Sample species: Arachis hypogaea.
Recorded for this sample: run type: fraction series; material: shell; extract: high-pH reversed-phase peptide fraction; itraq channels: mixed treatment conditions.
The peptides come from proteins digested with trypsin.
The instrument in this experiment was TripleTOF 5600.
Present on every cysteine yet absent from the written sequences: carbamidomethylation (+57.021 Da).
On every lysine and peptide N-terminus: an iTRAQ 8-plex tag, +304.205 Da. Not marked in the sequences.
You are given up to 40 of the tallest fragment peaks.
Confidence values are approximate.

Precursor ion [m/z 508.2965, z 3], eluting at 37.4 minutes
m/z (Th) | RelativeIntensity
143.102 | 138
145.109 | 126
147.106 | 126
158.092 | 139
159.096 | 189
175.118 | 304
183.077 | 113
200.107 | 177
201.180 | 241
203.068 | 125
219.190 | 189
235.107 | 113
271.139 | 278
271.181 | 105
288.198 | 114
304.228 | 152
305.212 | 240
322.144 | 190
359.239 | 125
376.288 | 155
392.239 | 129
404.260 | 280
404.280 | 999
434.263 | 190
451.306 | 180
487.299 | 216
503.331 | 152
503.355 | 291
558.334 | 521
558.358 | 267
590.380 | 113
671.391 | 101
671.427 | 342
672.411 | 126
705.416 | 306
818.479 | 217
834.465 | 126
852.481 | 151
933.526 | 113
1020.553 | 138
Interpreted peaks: 175.118 y1 +R | 288.198 y2 +L | 359.239 y3 +A | 487.299 y4 +Q | 558.334 y5 +A | 671.427 y6 +I | 818.479 y7 +F | 933.526 y8 +N[Deamidated] | 1020.553 y9 +S | 404.280 b1 +V | 503.355 b2 +V | 590.380 b3 +S | 705.416 b4 +N[Deamidated] | 852.481 b5 +F | 158.092 y1-NH3 | 271.181 y2-NH3 | 834.465 b5-H2O | 376.288 a1 | 200.107 AQ internal | 203.068 SN[Deamidated] internal | 271.139 AQA internal | 305.212 cleaved tag
Top hit: VVSN[Deamidated]FIAQALR
How sure: weak
Not ruled out: VVSN[Deamidated]FIAQAIR (weak)
These differ only by I and L, which have the same mass.
Precursor neutral mass: 1521.868 Da